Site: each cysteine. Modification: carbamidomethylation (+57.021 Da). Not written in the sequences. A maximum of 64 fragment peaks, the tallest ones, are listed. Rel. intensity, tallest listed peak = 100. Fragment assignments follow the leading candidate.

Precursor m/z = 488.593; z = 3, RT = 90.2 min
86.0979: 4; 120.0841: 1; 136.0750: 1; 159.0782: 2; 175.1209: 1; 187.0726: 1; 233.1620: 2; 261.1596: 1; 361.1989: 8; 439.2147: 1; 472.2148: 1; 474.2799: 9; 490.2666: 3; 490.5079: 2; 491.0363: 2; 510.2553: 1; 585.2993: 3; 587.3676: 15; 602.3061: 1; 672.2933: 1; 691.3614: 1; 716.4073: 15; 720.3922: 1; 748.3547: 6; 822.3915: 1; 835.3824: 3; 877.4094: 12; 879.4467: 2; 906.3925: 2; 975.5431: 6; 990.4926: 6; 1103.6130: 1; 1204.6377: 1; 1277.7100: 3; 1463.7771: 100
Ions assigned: y1 175.1209 | y2 361.1989 | y3 474.2799 | y4 587.3676 | y5 716.4073 | y9 1277.7100 | b2 187.0726 | b4 472.2148 | b5 585.2993 | b6 748.3547 | b7 877.4094 | b7++ 439.2147 | b8 990.4926 | y7-NH3 975.5431 | a2 159.0782 | Imm-L/I 86.0979 | Imm-Y 136.0750
Best match: DAERLYELIWR (high)
Formula: C67H102N18O19; Theoretical neutral mass: 1462.7569 Da; Share of listed intensity explained: 43%; Measured neutral mass: 1462.757 Da; Stretches of unproven order: D1-A2, E3-R4

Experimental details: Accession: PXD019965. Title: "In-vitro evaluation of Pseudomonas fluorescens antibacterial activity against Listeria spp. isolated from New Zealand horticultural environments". Organism(s): Pseudomonas fluorescens. Cultures grown 24 h in BHI broth, pelleted; whole-cell lysates urea-denatured, cysteines alkylated with iodoacetamide, trypsin digested; nanoLC-MS/MS on TripleTOF 6600 with information-dependent acquisition, ProteinPilot search against UniProt P. fluorescens. Sample conditions: material: cells; medium: BHI broth; time: 24 h growth; extract: whole-cell lysate, tryptic digest. The proteins underwent trypsin digestion. Mass spectrometer used: TripleTOF 6600.